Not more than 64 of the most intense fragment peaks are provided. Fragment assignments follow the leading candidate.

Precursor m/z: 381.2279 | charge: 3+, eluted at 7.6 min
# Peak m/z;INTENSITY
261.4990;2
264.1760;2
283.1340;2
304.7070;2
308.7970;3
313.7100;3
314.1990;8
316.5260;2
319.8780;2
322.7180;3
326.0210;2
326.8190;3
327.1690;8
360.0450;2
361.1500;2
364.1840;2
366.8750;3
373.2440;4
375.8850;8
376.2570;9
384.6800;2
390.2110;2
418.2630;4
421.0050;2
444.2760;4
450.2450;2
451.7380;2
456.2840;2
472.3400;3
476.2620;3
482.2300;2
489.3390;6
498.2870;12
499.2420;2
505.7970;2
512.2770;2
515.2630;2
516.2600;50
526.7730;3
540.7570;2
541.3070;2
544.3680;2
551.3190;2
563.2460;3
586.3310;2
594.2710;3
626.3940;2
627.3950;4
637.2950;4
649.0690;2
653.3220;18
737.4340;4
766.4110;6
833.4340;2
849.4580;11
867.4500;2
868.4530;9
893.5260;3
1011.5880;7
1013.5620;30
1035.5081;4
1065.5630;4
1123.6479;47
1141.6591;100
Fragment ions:
| m/z | ion |
|---|---|
| 376.2570 | y3 |
| 489.3390 | y4 |
| 626.3940 | y5 |
| 313.7100 | y5(2+) |
| 516.2600 | b4 |
| 653.3220 | b5 |
| 327.1690 | b5(2+) |
| 766.4110 | b6 |
| 867.4500 | b7 |
| 498.2870 | b8(2+) |
| 304.7070 | y5-18(2+) |
| 499.2420 | b4-17 |
| 849.4580 | b7-18 |
| 373.2440 | a3 |
| 1141.6591 | p |
Suggested sequence: RMLDHLTKK
Certainty: 0.98
Modified residues: none
Calculated monoisotopic mass: 1140.6437 Da
Precursor error: +15.8 ppm
Observed mass: 1140.662 Da
Residues whose order the peaks leave open: R1-D4

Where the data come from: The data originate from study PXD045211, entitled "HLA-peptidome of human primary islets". The sample was sourced from Homo sapiens. Sample conditions: material: pancreatic islets; clinical group: non-diabetic donor; treatment: none (untreated); extract: HLA class I-bound peptides (W6/32 immunoprecipitation). Was there a digestion step? No, the peptides were measured without protease treatment. Analysis was carried out on timsTOF SCP.